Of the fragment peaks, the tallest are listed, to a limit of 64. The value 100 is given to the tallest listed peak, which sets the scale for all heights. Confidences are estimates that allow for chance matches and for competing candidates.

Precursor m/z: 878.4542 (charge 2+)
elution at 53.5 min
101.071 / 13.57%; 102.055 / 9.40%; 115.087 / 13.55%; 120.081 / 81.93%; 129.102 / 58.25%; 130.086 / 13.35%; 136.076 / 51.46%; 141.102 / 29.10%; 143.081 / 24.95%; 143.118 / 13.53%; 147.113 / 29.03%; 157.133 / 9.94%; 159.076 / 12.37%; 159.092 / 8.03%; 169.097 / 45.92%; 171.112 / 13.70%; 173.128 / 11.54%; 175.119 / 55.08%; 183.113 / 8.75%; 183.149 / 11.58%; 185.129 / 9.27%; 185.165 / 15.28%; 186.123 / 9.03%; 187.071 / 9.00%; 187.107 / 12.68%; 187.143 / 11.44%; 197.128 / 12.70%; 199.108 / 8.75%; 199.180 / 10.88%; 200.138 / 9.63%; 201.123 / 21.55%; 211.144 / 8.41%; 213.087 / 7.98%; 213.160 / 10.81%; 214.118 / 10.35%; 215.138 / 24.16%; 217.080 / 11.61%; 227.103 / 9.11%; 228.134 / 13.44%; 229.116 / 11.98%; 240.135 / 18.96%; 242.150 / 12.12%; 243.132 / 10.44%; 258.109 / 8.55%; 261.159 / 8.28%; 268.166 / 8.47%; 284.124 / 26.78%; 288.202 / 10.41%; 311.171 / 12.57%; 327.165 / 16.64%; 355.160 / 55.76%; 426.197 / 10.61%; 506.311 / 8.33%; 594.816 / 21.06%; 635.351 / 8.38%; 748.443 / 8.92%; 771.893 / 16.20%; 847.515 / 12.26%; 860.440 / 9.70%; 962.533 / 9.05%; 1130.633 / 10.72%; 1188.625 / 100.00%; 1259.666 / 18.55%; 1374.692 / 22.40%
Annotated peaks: 175.119 (y1), 288.202 (y2), 506.311 (y4), 635.351 (y5), 962.533 (y8), 1188.625 (y10), 594.816 (y10²⁺), 1259.666 (y11), 1374.692 (y12), 771.893 (y14²⁺), 143.081 (b2), 214.118 (b3), 311.171 (b4), 115.087 (a2), 186.123 (a3), 240.135 (internal-AAP), 258.109 (internal-AN(deam)A), 284.124 (internal-PAN(deam)), 355.160 (internal-APAN(deam)), 102.055 (imm E), 120.081 (imm F)
ID: AAAPAN(deam)APEDVIEFAIR
Probability: 0.99
Next best: -
Mods: deamidation on N6
Formula: C78H122N20O26
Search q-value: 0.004
Measured neutral mass: 1754.894 Da

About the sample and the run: Sample details: organism: Homo sapiens; material: dental calculus; extract: EDTA demineralization, FASP tryptic digest. Peptides were produced with trypsin as the protease. Measurements were performed with Q Exactive HF as the instrument.